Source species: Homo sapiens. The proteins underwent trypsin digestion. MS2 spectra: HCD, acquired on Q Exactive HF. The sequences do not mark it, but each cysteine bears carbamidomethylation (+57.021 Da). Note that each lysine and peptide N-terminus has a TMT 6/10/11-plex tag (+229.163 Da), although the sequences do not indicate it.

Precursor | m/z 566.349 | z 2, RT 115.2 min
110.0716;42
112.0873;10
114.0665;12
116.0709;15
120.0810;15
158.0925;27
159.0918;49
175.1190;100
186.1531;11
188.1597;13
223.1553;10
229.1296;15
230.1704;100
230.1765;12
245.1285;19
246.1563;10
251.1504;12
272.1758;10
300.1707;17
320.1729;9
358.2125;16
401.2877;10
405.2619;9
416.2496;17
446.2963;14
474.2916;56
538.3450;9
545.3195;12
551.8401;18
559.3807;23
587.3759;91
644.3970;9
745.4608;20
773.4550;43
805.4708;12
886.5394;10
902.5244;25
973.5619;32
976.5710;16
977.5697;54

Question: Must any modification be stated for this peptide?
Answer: The answer is no.

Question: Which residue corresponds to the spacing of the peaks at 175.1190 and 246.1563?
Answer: They sit 71.0373 apart, and that matches alanine (A) (residue mass 71.0371).

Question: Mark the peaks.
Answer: {"y1 +R": 175.1190, "y2 +A": 246.1563, "y4 +WL": 545.3195, "y6 +FL": 805.4708, "b2 +PF": 474.2916, "b3 +L": 587.3759, "b4 +W": 773.4550, "b5 +L": 886.5394, "y1-NH3": 158.0925, "y2-NH3": 229.1296, "a2": 446.2963, "a3": 559.3807, "a4": 745.4608, "int LW-CO": 272.1758, "int LW": 300.1707, "R-NH3 immonium": 112.0873, "F immonium": 120.0810, "W immonium": 159.0918, "tag ion": 230.1704}

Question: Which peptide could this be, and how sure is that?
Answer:
- PFLWLAR (very strong, 99%)

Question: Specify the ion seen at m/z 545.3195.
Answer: The ion observed at m/z 545.3195 is y4. It represents the last 4 residues (WLAR), charge 1+.

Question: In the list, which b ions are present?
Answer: b2, b3, b4 and b5.